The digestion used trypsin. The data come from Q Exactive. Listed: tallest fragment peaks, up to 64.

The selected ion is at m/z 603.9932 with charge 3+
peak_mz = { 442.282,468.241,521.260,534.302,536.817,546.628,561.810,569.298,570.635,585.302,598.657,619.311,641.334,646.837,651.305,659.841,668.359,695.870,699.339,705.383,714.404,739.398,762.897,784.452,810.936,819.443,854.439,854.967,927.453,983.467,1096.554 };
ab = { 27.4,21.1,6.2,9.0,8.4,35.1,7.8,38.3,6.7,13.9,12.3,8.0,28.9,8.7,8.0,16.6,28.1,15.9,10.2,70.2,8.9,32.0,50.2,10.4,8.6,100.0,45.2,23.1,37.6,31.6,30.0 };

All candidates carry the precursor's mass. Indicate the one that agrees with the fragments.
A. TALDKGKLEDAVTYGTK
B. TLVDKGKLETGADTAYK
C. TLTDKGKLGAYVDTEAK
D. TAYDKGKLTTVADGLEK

Which one? A, TALDKGKLEDAVTYGTK.

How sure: 0.99
Labelled peaks:
819.443 → y15^2
705.383 → y13^2
762.897 → y14^2
854.439 → y8
569.298 → y5
546.628 → y15^3
739.398 → y7
983.467 → y9
1096.554 → y10
641.334 → y12^2
668.359 → y6
854.967 → y16^2
468.241 → y4
714.404 → b7
810.936 → y15-NH3^2